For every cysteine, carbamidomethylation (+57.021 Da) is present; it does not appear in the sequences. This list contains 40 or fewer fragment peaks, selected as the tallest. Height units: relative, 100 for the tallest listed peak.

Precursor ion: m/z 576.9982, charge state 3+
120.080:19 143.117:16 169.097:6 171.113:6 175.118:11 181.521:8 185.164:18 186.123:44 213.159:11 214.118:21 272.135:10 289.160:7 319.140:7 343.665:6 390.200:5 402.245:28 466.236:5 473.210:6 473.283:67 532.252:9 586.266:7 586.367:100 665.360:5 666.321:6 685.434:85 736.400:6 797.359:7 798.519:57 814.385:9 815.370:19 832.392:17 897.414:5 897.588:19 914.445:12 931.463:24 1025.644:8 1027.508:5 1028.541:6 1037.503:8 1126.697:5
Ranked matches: {"NVGNFATQVLVIALNR": "high"}
Mass error: +2.6 ppm; Explained intensity: 85%; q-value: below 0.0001; Protein match: Transmembrane protein (TGME49_226690, S8G627); Position in protein: 908-923; Organism: Toxoplasma gondii
Fragment assignments:
120.080 19 F immonium
143.117 16 n/a
169.097 6 n/a
171.113 6 n/a
175.118 11 y1
181.521 8 n/a
185.164 18 VL-CO internal
186.123 44 a2
213.159 11 VL internal
214.118 21 b2
272.135 10 y2-NH3
289.160 7 y2
319.140 7 GNF internal
343.665 6 n/a
390.200 5 n/a
402.245 28 y3
466.236 5 n/a
473.210 6 n/a
473.283 67 y4
532.252 9 b5
586.266 7 b6-NH3
586.367 100 y5
665.360 5 n/a
666.321 6 n/a
685.434 85 y6
736.400 6 n/a
797.359 7 n/a
798.519 57 y7
814.385 9 b8-H2O
815.370 19 b8-NH3
832.392 17 b8
897.414 5 n/a
897.588 19 y8
914.445 12 b9-NH3
931.463 24 b9
1025.644 8 y9
1027.508 5 n/a
1028.541 6 n/a
1037.503 8 n/a
1126.697 5 y10

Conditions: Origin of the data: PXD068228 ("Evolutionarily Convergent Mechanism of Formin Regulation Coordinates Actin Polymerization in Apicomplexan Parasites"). The material is from Toxoplasma gondii ME49. Digestion was done with trypsin. Instrument | Orbitrap Eclipse.